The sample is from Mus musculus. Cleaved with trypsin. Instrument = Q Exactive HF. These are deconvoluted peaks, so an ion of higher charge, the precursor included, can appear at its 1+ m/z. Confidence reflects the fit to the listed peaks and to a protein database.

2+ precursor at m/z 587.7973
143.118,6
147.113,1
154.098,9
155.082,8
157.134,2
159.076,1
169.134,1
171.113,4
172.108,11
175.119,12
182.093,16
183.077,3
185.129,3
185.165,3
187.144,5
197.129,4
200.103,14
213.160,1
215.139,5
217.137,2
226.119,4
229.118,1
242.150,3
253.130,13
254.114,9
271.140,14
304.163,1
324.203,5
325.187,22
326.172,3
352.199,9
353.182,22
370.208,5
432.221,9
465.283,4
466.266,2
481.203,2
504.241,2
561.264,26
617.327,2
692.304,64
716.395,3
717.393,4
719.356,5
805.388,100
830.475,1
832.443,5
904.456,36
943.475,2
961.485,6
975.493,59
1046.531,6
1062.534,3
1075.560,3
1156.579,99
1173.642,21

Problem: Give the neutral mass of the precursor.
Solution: Multiplying (m/z − 1.00728) by 2 gives a neutral mass of 1173.580 Da.

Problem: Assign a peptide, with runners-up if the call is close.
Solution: QAAVLMEQER (almost certain)

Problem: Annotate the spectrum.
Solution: 143.118 int(AV-CO) | 171.113 int(AV) | 172.108 a2 | 175.119 y1 | 182.093 b2-H2O | 183.077 b2-NH3 | 185.165 int(VL-CO) | 200.103 b2 | 213.160 int(VL) | 242.150 int(AAV) | 253.130 b3-H2O | 254.114 b3-NH3 | 271.140 b3 | 304.163 y2 | 352.199 b4-H2O | 353.182 b4-NH3 | 370.208 b4 | 432.221 y3 | 465.283 b5-H2O | 466.266 b5-NH3 | 561.264 y4 | 692.304 y5 | 805.388 y6 | 904.456 y7 | 975.493 y8 | 1046.531 y9

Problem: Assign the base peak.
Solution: The peak at m/z 805.388 is the ion y6, which here means the last 6 residues (LMEQER), charge 1+.

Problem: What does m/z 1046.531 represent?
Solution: That peak, m/z 1046.531, is y9: the last 9 residues (AAVLMEQER), charge 1+.

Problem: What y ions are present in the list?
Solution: y1, y2, y3, y4, y5, y6, y7, y8 and y9.